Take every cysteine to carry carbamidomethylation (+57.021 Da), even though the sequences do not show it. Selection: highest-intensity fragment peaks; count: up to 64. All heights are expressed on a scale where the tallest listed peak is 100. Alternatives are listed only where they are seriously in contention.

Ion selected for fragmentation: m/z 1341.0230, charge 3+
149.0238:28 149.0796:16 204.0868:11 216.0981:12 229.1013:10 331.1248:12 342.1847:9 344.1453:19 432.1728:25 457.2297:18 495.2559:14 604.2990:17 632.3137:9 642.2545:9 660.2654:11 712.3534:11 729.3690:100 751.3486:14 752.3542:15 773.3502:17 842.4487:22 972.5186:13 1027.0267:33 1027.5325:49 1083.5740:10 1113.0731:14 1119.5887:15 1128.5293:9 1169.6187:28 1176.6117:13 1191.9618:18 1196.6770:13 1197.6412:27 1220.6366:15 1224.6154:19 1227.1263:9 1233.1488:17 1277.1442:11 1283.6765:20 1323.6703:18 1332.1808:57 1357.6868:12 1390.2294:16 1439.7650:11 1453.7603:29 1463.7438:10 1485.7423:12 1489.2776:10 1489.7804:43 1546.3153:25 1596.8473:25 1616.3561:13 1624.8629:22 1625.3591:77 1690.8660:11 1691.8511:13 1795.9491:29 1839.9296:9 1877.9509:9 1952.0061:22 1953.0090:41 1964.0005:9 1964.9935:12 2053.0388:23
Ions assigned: no ion series assigned
Potential peptides: no confident match
Precursor neutral mass: 4020.047 Da

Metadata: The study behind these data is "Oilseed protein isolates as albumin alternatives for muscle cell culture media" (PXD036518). The study tests bulk oilseed protein isolates from rapeseed, cottonseed and soybean as cheap replacements for recombinant albumin in serum-free media for bovine muscle stem cells. The isolates were characterized by shotgun proteomics to relate their protein composition to their function in culture. Recorded for this sample: organism: Glycine max; material: soybean protein isolate; extract: alkaline extraction, acid precipitation, soluble at pH 7.2, ultrafiltration 3 kDa. Digested with trypsin. Fragmentation: HCD; instrument: Orbitrap Exploris 480.